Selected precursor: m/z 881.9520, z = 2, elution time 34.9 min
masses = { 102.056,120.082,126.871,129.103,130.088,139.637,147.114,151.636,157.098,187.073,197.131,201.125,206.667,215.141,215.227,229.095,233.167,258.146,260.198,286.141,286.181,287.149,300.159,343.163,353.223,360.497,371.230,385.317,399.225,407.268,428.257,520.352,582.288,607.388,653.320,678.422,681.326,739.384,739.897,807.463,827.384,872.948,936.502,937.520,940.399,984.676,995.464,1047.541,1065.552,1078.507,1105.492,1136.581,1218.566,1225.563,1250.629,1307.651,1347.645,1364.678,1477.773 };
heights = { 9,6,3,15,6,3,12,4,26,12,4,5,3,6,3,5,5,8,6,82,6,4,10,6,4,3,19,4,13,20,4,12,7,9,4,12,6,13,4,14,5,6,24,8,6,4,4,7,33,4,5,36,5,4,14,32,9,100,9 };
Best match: VGEIGGNAEEEASLFIK
ID confidence: confident, 99%
Modifications: none
Calculated monoisotopic mass: 1761.8785 Da
Error: +6.2 ppm
Intensity explained: 83%
Protein match: Succinate--CoA ligase [ADP-forming] subunit alpha (sucD, A0A1M6BJV2)
Precursor neutral mass: 1761.889 Da
Cleavage: one end was not made by the enzyme
Ions assigned:
m/z 102.06: imm E
m/z 120.08: imm F
m/z 129.10: a2
m/z 130.09: y1-NH3
m/z 147.11: y1
m/z 157.10: b2
m/z 187.07: internal-GE
m/z 201.13: internal-SL
m/z 229.10: internal-GGN
m/z 258.15: a3
m/z 260.20: y2
m/z 286.14: b3
m/z 300.16: internal-GEI
m/z 371.23: a4
m/z 399.23: b4
m/z 407.27: y3
m/z 520.35: y4
m/z 607.39: y5
m/z 678.42: y6
m/z 681.33: b8-NH3
m/z 739.38: y14²⁺
m/z 807.46: y7
m/z 827.38: b9
m/z 872.95: precursor-H2O²⁺
m/z 936.50: y8
m/z 1047.54: y9-H2O
m/z 1065.55: y9
m/z 1136.58: y10
m/z 1250.63: y11
m/z 1307.65: y12
m/z 1347.65: y13-NH3
m/z 1364.68: y13
m/z 1477.77: y14

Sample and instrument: The material is from Desulfofundulus sp. TPOSR. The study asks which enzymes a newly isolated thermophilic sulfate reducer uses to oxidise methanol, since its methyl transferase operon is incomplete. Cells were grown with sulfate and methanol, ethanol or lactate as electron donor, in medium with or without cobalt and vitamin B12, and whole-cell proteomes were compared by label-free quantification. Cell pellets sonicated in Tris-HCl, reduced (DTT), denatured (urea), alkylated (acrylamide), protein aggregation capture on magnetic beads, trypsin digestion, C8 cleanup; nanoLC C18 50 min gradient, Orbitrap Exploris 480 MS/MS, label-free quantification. Sample conditions: strain: TPOSR (DSM 110707); genome: GCF_011393055.1; material: cells; treatment: methanol (20 mM) as electron donor; time: mid-exponential phase. The proteins had been digested by trypsin. Spectra from Orbitrap Exploris 480, fragmentation method HCD.